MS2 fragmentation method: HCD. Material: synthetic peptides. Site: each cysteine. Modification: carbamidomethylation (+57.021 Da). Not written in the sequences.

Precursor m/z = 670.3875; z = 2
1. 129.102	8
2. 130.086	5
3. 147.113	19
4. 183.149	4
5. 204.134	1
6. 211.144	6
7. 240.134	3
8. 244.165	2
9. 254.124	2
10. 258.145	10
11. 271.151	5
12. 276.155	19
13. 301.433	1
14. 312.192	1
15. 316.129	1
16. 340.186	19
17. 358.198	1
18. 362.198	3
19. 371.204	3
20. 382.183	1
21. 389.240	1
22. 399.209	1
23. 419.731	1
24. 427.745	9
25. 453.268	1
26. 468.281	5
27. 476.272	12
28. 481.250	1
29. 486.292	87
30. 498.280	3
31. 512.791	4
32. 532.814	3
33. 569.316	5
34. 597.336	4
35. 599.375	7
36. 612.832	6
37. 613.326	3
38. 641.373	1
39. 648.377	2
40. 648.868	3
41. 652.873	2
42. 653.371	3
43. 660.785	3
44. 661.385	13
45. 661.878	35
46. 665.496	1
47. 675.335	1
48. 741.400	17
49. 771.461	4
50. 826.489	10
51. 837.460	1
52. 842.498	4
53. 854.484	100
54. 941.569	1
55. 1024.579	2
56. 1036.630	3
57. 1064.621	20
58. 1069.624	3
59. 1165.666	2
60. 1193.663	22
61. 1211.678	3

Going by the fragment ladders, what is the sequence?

Precursor m/z 670.3875 at 2+ works out to 1338.760 Da neutral mass.

From the C-terminus, the y series, with water plus one proton (19.018) as its origin:
y1 147.113: +128.095 = K
y2 276.155: +129.042 = E
y3 389.240: +113.085 = L/I
y4 486.292: +97.052 = P
y5 599.375: +113.083 = L/I
y7 771.461: +172.086 = a gap that may be A + T (this step gives no order)
y8 842.498: +71.037 = A
y9 941.569: +99.071 = V
y10 1069.624: +128.055 = Q
Interval from the last y ion to the full peptide (MH+): 270.14 = a gap that may be N + R (this step gives no order)

b ladder from the N-terminus, baseline proton = 1.007:
b2 271.151: +270.144 = a gap that may be N + R (this step gives no order)
b3 399.209: +128.058 = Q
b4 498.280: +99.071 = V
b5 569.316: +71.036 = A
b7 741.400: +172.084 = a gap that may be A + T (this step gives no order)
b8 854.484: +113.084 = L/I
b10 1064.621: +210.137 = a gap that may be L/I + P (this step gives no order)
b11 1193.663: +129.042 = E
Gap between the last b ion and the whole peptide (MH+, less water): 128.09 = K

From these steps alone: {270.144}QVA{172.084}LPLEK. Mass does not tell L from I, so L stands for either.

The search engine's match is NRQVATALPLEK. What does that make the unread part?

NR accounts for the 270.144 gap (calc. 270.144).
TA accounts for the 172.084 gap (calc. 172.085).
Whole peptide: calculated 1338.762 Da, measured 1338.760.

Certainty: high, 99%
Annotated peaks:
129.102  y1-H2O+
130.086  y1-NH3+
147.113  y1+
183.149  int LP-CO
211.144  int LP
254.124  b2-NH3+
258.145  y2-H2O+
271.151  b2+
276.155  y2+
340.186  int PLE
362.198  b7-H2O++
371.204  b7++
382.183  b3-NH3+
389.240  y3+
399.209  b3+
427.745  b8++
453.268  int LPLE
468.281  y4-H2O+
476.272  b9++
481.250  b4-NH3+
486.292  y4+
498.280  b4+
532.814  b10++
569.316  b5+
597.336  b11++
599.375  y5+
661.385  precursor-H2O++
661.878  precursor-NH3++
741.400  b7+
771.461  y7+
826.489  a8+
837.460  b8-NH3+
842.498  y8+
854.484  b8+
941.569  y9+
1036.630  a10+
1064.621  b10+
1069.624  y10+
1165.666  a11+
1193.663  b11+